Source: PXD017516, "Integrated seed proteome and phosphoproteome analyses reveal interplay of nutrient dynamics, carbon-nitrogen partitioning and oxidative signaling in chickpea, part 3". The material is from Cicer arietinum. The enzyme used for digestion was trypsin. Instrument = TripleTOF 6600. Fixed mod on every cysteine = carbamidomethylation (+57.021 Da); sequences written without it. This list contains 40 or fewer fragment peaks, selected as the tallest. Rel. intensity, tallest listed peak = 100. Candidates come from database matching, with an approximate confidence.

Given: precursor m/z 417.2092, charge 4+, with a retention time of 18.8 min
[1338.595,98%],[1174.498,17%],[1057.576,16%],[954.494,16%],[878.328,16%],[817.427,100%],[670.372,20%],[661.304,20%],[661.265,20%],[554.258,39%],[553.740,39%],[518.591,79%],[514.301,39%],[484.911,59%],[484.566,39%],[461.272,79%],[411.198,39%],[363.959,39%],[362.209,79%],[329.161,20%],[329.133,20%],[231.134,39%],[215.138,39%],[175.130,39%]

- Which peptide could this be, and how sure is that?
  ITLCSHHPCVVGSAK
Probability correct: 0.99
Other candidates: -

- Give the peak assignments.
    817.427 y8
  1338.595 y12
  461.272 y5
  362.209 y4
  215.138 b2
  484.566 y13^3
  553.740 b9^2
  661.304 y12-NH3^2
  954.494 y9

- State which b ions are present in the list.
  b2 and b9.

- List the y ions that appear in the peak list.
  y4, y5, y8, y9, y12 and y13.

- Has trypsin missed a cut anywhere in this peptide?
  No, none.